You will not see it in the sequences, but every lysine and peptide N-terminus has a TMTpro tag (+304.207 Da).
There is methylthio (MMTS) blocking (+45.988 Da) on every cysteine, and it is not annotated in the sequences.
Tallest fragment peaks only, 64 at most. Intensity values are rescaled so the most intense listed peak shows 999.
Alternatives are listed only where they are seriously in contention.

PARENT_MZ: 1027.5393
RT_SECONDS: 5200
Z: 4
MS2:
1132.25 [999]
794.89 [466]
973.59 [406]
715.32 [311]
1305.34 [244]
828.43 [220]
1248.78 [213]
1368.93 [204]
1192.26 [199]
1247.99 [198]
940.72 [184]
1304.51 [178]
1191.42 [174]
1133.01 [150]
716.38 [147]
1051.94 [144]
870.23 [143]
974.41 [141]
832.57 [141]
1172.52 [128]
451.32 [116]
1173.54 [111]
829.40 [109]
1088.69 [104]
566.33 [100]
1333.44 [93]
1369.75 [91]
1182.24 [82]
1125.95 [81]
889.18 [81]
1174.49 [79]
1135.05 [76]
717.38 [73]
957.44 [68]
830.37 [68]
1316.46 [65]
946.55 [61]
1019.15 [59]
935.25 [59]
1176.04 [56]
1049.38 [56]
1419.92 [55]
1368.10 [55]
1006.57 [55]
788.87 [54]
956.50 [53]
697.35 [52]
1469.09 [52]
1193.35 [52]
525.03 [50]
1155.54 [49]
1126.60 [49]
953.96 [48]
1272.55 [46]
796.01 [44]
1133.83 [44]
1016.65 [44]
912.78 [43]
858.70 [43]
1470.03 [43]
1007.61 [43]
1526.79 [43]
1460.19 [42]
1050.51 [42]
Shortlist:
  LTPKPETSFEENDGNIILGATVDTQLCDK (0.99)
Modified residues: only the fixed ones; Calculated mass: 4106.1373 Da; Precursor mass error: -2.2 ppm; Bond coverage: 10 of 28; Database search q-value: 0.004; Observed mass: 4106.128 Da
Fragment annotation:
451.32 y_1
525.03 b_4²⁺
566.33 y_2
697.35 y_3-H2O
715.32 y_3
716.38 y_3+i
828.43 y_4
829.40 y_4+i
870.23 b_10²⁺
956.50 y_5
1155.54 y_7-NH3
1172.52 y_7
1173.54 y_7+i
1176.04 y_19-H2O²⁺
1182.24 b_16-H2O²⁺
1247.99 b_17²⁺
1304.51 b_18²⁺

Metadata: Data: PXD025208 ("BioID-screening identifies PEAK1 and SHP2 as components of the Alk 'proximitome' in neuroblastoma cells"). Organism: Homo sapiens. Sample details: strain: neuroblastoma cell line expressing inducible ALK-BirA*; material: cells; extract: streptavidin pull-down of biotinylated proteins. Digestion enzyme: trypsin. MS instrument: Orbitrap Fusion Lumos | fragmentation: CID. The fragment scans are low resolution (about ±0.5 m/z).